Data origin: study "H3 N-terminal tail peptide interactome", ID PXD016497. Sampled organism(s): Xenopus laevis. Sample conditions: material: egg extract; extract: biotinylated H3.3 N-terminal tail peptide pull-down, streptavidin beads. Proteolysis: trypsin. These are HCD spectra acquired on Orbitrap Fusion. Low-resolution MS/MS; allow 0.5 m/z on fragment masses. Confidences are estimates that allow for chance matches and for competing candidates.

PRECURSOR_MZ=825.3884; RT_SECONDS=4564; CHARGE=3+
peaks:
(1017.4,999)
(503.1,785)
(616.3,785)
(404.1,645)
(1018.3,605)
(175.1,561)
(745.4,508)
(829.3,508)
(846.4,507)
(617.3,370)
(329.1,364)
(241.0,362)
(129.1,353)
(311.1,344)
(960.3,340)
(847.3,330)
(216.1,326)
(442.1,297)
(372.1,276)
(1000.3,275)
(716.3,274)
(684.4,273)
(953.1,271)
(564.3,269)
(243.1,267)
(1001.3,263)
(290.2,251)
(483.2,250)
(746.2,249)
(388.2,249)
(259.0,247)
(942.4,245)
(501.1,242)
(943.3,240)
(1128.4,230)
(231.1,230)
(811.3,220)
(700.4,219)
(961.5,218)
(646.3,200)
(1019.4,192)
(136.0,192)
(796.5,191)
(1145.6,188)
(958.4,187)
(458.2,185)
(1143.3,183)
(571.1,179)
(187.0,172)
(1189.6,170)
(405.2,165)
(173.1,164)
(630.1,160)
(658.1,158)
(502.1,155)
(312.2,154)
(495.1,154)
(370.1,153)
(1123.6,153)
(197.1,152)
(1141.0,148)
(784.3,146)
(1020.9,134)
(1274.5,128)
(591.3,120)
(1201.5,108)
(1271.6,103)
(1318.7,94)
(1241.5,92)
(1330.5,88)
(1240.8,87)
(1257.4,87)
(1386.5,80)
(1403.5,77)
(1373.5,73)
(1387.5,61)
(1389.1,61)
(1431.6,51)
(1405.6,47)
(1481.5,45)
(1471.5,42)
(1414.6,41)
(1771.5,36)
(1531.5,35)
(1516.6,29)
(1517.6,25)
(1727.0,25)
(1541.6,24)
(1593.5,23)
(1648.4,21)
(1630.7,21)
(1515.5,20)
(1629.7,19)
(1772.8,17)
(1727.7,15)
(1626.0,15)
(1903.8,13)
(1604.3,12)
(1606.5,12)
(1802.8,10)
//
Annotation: 175.1 = y1, 290.2 = y2, 404.1 = y3, 503.1 = y4, 616.3 = y5, 745.4 = y6, 846.4 = y7, 960.3 = y8, 1017.4 = y9, 1145.6 = y10, 1274.5 = y11, 1403.5 = y12, 1903.8 = y16, 329.1 = b3, 442.1 = b4, 571.1 = b5, 700.4 = b6, 829.3 = b7, 942.4 = b8, 1000.3 = y9-NH3, 564.3 = y10-H2O++, 1386.5 = y12-NH3, 311.1 = b3-H2O, 811.3 = b7-H2O, 173.1 = a2, 1128.4 = y10-NH3 or y19-H2O++, 405.2 = y3 13C, 617.3 = y5 13C, 746.2 = y6 13C, 847.3 = y7 13C, 961.5 = y8 13C, 1018.3 = y9 13C, 1387.5 = y12-NH3 13C
Sequence: ISQLEEELEEEQGNTELVNDR
Estimated probability: 0.99
PTMs: none | Molecular formula: C101H164N28O44 | Error: -0.9 ppm | Matched intensity: 56% | Bonds covered: 18 of 20 | From protein: Myosin-9 (myh9.S, A0A1L8GGP5) | Measured neutral mass: 2473.143 Da | Residues the ladder does not order: I1-Q3